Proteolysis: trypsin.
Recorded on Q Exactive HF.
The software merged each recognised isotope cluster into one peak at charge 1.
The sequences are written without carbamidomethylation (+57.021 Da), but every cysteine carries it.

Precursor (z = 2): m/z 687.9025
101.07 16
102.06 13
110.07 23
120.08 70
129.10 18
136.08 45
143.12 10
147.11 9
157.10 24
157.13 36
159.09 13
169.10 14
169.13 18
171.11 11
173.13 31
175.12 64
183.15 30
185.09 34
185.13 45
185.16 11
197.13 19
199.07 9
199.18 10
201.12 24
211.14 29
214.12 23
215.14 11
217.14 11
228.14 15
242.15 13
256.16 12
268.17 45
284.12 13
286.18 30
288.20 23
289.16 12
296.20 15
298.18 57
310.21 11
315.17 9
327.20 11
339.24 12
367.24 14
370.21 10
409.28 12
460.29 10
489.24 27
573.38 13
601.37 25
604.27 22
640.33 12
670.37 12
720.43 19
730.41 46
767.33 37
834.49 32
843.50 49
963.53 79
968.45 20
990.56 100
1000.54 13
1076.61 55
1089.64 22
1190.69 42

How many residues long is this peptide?
Number of residues: 12.

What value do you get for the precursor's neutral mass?
1373.790 Da = 2 × (m/z − 1.00728).

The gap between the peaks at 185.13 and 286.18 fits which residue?
They sit 101.05 apart, and that matches threonine (T) (residue mass 101.05).

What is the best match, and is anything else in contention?
ALTVFLEALEIR
Probability correct: 0.99

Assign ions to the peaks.
175.12: y1; 288.20: y2; 601.37: y5; 730.41: y6; 843.50: y7; 990.56: y8; 1089.64: y9; 1190.69: y10; 185.13: b2; 286.18: b3; 268.17: b3-18; 367.24: b4-18; 157.13: a2; 102.06: E immonium; 120.08: F immonium

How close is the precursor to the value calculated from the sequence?
Error -1.0 ppm vs. calculated m/z 687.9032.

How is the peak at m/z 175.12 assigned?
m/z 175.12 = y1; the last residue (R), charge 1+.